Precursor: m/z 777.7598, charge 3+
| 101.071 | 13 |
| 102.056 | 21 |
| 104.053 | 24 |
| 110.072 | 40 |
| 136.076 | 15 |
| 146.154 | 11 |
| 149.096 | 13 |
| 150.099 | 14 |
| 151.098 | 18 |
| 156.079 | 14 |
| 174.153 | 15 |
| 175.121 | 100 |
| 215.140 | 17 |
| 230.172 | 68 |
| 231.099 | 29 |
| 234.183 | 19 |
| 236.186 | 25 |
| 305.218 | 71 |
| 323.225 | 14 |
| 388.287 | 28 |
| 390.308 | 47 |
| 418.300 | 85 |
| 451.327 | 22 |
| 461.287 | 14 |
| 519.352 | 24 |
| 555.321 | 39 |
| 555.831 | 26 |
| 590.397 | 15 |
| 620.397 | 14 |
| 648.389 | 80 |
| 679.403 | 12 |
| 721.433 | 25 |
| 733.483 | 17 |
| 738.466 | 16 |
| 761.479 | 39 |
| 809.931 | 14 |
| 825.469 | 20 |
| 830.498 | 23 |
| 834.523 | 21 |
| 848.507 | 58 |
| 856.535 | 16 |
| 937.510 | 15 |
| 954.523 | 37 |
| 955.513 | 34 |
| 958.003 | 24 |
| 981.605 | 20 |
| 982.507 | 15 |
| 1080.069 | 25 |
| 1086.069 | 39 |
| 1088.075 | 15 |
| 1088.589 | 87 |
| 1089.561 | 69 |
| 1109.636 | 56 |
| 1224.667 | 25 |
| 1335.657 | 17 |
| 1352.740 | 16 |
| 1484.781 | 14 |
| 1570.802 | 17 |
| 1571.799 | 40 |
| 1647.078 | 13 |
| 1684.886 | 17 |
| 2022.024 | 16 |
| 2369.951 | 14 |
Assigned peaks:
175.121,y1 +R
738.466,y3 +MK(+304.21)
1109.636,y6 +EEL
555.321,y6++
1224.667,y7 +D
1352.740,y8 +Q
1570.802,y10 +SM
418.300,b1 +(+304.21)-L
519.352,b2 +T
648.389,b3 +E
761.479,b4 +L
848.507,b5 +S
590.397,y2-NH3
721.433,y3-NH3
834.523,y4-NH3
830.498,b5-H2O
390.308,a1
620.397,a3
733.483,a4
101.071,immonium Q
102.056,immonium E
104.053,immonium M
305.218,cleaved tag
Sequences that fit:
- (+304.21)-LTELSMQDEELMK(+304.21)R (confidence 99%)
Modified residues: a TMTpro tag on the N-terminus and a TMTpro tag on K13
Elemental formula: C87[13C]14H173N21[15N]4O32S2
Calculated mass: 2330.2471 Da
Precursor mass error: +4.5 ppm
Explained intensity: 47%
Bond coverage: 10 of 13
Protein's organism: Mus musculus
Order not shown by the fragments: E9-L11, M12-K13

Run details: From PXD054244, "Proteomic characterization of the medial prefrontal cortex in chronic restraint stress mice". The origin of the sample is Mus musculus. Sample details: material: medial prefrontal cortex. The protease used was trypsin. Spectra were acquired on Orbitrap Fusion Lumos.